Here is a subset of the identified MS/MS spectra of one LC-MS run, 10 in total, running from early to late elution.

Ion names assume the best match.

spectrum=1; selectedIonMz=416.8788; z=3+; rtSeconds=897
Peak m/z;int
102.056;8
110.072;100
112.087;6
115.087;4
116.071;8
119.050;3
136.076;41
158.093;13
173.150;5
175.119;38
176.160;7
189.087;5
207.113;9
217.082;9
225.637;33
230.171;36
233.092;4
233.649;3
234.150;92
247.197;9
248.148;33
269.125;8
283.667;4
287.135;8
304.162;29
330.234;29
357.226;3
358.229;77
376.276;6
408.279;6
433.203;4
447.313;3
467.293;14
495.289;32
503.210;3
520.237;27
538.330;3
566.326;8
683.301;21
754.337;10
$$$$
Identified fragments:
imm H: 110.072
b(1): 358.229
imm Y: 136.076
y(1): 175.119
whole tag: 230.171
b(2)^2: 248.148
b(2): 495.289
y(2): 304.162
a(1): 330.234
y(4): 520.237
y(5): 683.301
a(2): 467.293
y(1)-NH3: 158.093
y(6): 754.337
internal SE: 217.082
y(2)-NH3: 287.135
b(3): 566.326
imm E: 102.056
imm R-NH3: 112.087
internal SE-CO: 189.087
y(3): 433.203
b(3)^2: 283.667
a(3): 538.330
y(4)-NH3: 503.210
Assignment: [TMT6plex]-QHAYSEER
Conf.: almost certain

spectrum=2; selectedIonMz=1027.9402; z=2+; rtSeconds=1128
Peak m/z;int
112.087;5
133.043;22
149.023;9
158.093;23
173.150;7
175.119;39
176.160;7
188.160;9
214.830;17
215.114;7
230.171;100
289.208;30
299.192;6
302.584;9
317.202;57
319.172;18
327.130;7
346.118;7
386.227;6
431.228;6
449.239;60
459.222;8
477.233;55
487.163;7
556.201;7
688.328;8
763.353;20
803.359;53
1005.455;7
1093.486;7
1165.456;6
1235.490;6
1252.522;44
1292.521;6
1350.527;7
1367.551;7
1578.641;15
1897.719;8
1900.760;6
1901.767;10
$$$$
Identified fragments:
whole tag: 230.171
a(2): 449.239
b(1): 317.202
b(2): 477.233
b(5): 803.359
y(11): 1252.522
y(1): 175.119
a(1): 289.208
y(1)-NH3: 158.093
imm C(cam): 133.043
y(7): 763.353
y(3): 319.172
y(14): 1578.641
b(4): 688.328
b(2)-H2O: 459.222
y(9): 1005.455
y(2)-NH3: 215.114
internal GQC[Carbamidomethyl]: 346.118
internal C[Carbamidomethyl]PND: 487.163
internal PND: 327.130
y(12)-NH3: 1350.527
y(12): 1367.551
b(9): 1292.521
y(11)-NH3: 1235.490
imm R-NH3: 112.087
Assignment: [TMT6plex]-SC[Carbamidomethyl]PNDC[Carbamidomethyl]SNQGQC[Carbamidomethyl]VSGR
Conf.: almost certain

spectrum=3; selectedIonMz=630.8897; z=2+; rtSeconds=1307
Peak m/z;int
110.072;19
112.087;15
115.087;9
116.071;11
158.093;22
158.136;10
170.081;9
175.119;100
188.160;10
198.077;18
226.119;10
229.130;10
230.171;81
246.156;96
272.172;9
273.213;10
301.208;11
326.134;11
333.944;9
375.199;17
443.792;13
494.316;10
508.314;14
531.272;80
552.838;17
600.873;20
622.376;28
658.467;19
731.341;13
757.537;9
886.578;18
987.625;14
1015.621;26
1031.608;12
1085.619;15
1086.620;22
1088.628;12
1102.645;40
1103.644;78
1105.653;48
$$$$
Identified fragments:
y(1): 175.119
y(2): 246.156
whole tag: 230.171
precursor-NH3^2: 622.376
b(5): 1015.621
y(1)-NH3: 158.093
b(2): 658.467
b(4): 886.578
y(3): 375.199
imm R-NH3: 112.087
a(5): 987.625
b(5)^2: 508.314
b(4)^2: 443.792
b(1): 301.208
a(1): 273.213
y(2)-NH3: 229.130
b(3): 757.537
Assignment: [TMT6plex]-AK[TMT6plex]VEEAR
Conf.: almost certain

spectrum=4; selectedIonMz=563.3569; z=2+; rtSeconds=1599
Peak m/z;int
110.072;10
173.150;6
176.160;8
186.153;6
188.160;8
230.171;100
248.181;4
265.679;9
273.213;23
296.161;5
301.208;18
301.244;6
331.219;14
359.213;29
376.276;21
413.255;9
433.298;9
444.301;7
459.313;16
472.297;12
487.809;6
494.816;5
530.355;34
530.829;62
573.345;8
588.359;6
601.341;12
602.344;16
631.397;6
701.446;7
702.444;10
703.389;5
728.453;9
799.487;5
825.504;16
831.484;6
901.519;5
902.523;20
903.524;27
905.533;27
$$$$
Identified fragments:
whole tag: 230.171
y(3): 530.355
a(1): 273.213
y(1): 376.276
b(1): 301.208
y(6): 825.504
y(2): 433.298
y(6)^2: 413.255
y(5): 728.453
y(4): 631.397
internal PPT: 296.161
Assignment: [TMT6plex]-APPTPGK[TMT6plex]
Conf.: almost certain

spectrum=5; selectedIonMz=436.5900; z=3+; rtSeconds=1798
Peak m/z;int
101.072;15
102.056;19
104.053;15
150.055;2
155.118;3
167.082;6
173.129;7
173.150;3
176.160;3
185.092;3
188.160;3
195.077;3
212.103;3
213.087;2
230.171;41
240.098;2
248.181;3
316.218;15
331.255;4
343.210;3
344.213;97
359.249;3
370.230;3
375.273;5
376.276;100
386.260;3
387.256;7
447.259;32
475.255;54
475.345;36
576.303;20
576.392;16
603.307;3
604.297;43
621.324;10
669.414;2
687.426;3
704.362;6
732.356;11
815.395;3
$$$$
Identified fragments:
y(1): 376.276
b(1): 344.213
b(2): 475.255
b(3): 604.297
whole tag: 230.171
y(2): 475.345
a(2): 447.259
a(3): 576.303
imm E: 102.056
y(3): 576.392
imm M: 104.053
imm Q: 101.072
a(1): 316.218
b(4): 732.356
a(4): 704.362
y(4)-NH3: 687.426
b(5)-H2O: 815.395
y(1)-NH3: 359.249
Assignment: [TMT6plex]-NMEQTVK[TMT6plex]
Conf.: highly likely

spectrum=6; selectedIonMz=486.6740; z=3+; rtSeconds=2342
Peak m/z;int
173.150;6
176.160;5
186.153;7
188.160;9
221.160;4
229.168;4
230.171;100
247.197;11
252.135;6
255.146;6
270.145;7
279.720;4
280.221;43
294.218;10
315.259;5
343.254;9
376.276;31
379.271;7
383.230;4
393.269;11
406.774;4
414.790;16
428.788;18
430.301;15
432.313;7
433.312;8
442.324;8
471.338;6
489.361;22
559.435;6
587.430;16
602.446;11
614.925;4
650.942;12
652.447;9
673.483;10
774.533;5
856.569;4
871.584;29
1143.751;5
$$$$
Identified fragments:
whole tag: 230.171
y(1): 376.276
y(6): 871.584
y(2): 489.361
b(4)^2: 428.788
b(1): 587.430
y(3): 602.446
b(3)^2: 393.269
y(4): 673.483
b(1)^2: 294.218
internal PTA: 270.145
internal PTA-H2O: 252.135
a(1): 559.435
y(5): 774.533
internal PTAL: 383.230
b(4): 856.569
Assignment: [TMT6plex]-K[TMT6plex]PTALLK[TMT6plex]
Conf.: almost certain

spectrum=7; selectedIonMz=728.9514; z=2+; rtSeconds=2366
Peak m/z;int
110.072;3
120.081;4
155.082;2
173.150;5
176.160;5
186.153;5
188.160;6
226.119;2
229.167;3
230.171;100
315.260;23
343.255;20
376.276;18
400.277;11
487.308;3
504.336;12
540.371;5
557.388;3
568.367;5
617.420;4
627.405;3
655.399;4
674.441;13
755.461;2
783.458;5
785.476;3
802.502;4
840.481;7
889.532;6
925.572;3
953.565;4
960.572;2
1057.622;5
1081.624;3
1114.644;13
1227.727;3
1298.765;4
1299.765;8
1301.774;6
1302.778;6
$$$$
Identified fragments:
whole tag: 230.171
a(1): 315.260
b(1): 343.255
y(1): 376.276
y(4): 674.441
y(9): 1114.644
y(2): 504.336
b(2): 400.277
b(7): 840.481
y(6): 889.532
y(8): 1057.622
a(4): 540.371
b(4): 568.367
b(6): 783.458
y(3): 617.420
b(5): 655.399
y(5): 802.502
b(8): 953.565
y(2)-NH3: 487.308
a(8): 925.572
a(5): 627.405
b(9): 1081.624
y(5)-NH3: 785.476
internal GPA: 226.119
a(6): 755.461
y(7): 960.572
internal GP: 155.082
Assignment: [TMT6plex]-IGPASQGLQK[TMT6plex]
Conf.: almost certain

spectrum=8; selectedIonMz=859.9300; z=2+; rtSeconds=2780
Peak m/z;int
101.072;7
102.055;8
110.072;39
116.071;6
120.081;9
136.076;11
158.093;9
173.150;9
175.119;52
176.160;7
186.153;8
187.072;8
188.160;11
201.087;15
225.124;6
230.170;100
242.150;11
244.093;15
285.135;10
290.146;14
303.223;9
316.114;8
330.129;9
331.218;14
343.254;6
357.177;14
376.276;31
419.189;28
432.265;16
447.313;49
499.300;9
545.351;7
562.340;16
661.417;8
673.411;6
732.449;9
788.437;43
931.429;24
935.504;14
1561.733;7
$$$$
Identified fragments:
whole tag: 230.170
y(1): 175.119
b(5): 788.437
imm H: 110.072
y(3): 419.189
y(7): 931.429
b(2): 432.265
internal QD: 244.093
b(6): 935.504
b(1): 331.218
internal LQD: 357.177
y(2): 290.146
internal LQ: 242.150
internal FH: 285.135
y(1)-NH3: 158.093
imm F: 120.081
a(1): 303.223
imm E: 102.055
b(3): 545.351
imm Q: 101.072
b(4): 673.411
Assignment: [TMT6plex]-TTLQDFHLDEDR
Conf.: highly likely

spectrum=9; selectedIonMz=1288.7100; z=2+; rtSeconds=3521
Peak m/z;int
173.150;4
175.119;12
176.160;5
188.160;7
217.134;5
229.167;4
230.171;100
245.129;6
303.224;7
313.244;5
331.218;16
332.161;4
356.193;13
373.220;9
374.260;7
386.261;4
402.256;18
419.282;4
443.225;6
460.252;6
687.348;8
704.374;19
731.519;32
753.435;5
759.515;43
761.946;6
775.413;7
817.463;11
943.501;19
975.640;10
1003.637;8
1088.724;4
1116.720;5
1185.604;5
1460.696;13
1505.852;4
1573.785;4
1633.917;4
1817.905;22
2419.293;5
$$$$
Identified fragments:
whole tag: 230.171
b(3): 759.515
a(3): 731.519
y(17): 1817.905
y(6): 704.374
y(9): 943.501
b(2): 402.256
b(1): 331.218
y(14): 1460.696
y(3)-NH3: 356.193
y(1): 175.119
b(11)^2: 817.463
a(5): 975.640
y(3): 373.220
y(6)-NH3: 687.348
b(5): 1003.637
y(7): 775.413
a(1): 303.224
a(2): 374.260
y(4)-NH3: 443.225
y(4): 460.252
internal PF: 245.129
b(10)^2: 753.435
internal PF-CO: 217.134
b(6): 1116.720
y(11): 1185.604
a(6): 1088.724
b(11): 1633.917
internal PFS: 332.161
b(10): 1505.852
y(15): 1573.785
Assignment: [TMT6plex]-TAK[TMT6plex]PFLGSMNQPAAPFSPTR
Conf.: almost certain

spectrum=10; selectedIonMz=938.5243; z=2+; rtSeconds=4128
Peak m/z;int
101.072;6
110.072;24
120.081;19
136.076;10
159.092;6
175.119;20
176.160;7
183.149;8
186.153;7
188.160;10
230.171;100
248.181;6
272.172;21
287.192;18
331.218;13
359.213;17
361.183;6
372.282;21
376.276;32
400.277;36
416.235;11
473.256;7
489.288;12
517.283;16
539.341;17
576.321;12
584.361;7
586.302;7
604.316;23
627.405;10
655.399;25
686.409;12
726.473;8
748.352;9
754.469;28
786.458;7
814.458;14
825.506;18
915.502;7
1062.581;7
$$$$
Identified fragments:
whole tag: 230.171
y(1): 376.276
b(4): 604.316
imm F: 120.081
b(1): 359.213
y(2): 539.341
b(3): 517.283
b(6): 814.458
a(1): 331.218
y(3): 686.409
a(4): 576.321
a(3): 489.288
b(2): 416.235
imm Y: 136.076
b(7): 915.502
a(6): 786.458
b(4)-H2O: 586.302
imm Q: 101.072
Assignment: [TMT6plex]-EGTSPITFQFYK[TMT6plex]
Conf.: almost certain

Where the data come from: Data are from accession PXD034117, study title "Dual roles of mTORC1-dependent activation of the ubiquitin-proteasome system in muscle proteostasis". The sample originates from Mus musculus. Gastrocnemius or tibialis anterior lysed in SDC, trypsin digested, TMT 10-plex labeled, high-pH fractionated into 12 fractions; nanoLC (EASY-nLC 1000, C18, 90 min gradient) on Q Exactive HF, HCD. Sample details: material: skeletal muscle. Digestion: trypsin. Measured on Q Exactive HF.